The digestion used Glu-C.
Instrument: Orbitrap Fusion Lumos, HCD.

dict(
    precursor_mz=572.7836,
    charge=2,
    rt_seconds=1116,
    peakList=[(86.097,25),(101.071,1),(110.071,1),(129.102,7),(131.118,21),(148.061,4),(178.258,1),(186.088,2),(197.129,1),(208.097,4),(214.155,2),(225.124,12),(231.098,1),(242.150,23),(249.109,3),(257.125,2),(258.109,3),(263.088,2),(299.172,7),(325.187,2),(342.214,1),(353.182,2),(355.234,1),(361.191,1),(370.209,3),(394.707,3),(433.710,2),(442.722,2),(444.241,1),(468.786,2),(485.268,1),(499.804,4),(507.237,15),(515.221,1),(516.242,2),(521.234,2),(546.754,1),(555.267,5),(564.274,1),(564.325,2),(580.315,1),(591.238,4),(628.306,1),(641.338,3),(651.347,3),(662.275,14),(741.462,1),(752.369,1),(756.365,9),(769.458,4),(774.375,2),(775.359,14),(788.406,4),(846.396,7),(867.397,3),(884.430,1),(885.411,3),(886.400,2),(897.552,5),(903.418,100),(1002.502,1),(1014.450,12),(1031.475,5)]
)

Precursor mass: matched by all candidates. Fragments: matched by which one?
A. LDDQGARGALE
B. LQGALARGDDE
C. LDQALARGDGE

It's B: LQGALARGDDE. Matches among the b and y ions: 6 for A, 12 for B and 3 for C.

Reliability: confident, 99%
Fragment matches:
m/z 86.097: imm. L/I
m/z 101.071: imm. Q
m/z 148.061: y1
m/z 186.088: internal QG
m/z 214.155: a2
m/z 225.124: b2-NH3
m/z 242.150: b2
m/z 257.125: internal QGA
m/z 263.088: y2
m/z 299.172: b3
m/z 342.214: a4
m/z 353.182: b4-NH3
m/z 370.209: b4
m/z 507.237: y10-H2O(2+)
m/z 516.242: y10(2+)
m/z 564.274: prec-NH3(2+)
m/z 591.238: y5
m/z 662.275: y6
m/z 775.359: y7
m/z 846.396: y8
m/z 885.411: y9-H2O
m/z 903.418: y9
m/z 1014.450: y10-NH3
m/z 1031.475: y10